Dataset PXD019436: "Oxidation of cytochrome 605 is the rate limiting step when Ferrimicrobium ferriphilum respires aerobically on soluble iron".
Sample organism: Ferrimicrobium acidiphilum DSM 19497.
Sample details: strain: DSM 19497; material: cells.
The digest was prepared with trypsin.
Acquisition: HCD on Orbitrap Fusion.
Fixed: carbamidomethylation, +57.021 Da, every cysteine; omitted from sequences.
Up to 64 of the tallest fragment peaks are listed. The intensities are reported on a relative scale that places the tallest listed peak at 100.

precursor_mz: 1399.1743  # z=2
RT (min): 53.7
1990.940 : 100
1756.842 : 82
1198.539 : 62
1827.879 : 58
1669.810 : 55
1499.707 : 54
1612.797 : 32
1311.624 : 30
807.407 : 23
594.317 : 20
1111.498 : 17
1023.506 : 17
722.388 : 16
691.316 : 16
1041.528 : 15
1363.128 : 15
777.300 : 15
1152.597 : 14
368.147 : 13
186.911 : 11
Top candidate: TLTFNMVYASGLTSLSQ[Deamidated]EMGAFASAAK
Certainty: 85%
PTMs: deamidation on Q17
Formula: C123H193N29O41S2
Calculated mass: 2796.3350 Da
Error: -0.3 ppm
Intensity explained: 85%
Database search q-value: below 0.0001
Protein: Bacterial extracellular solute-binding protein (FEAC_09250, A0A0D8FVB3)
Species: Ferrimicrobium acidiphilum
Neutral mass: 2796.334 Da
Order not shown by the fragments: T1-V7, T13-S14, Q17-M19, G20-K27
Annotated peaks:
1990.940 : 100 y20
1756.842 : 82 y18
1198.539 : 62 y12
1827.879 : 58 y19
1669.810 : 55 y17
1499.707 : 54 y15
1612.797 : 32 y16
1311.624 : 30 y13
807.407 : 23 b7
594.317 : 20 ?
1111.498 : 17 y11
1023.506 : 17 b9-H2O
722.388 : 16 y8
691.316 : 16 b6-NH3
1041.528 : 15 ?
1363.128 : 15 ?
777.300 : 15 ?
1152.597 : 14 ?
368.147 : 13 ?
186.911 : 11 ?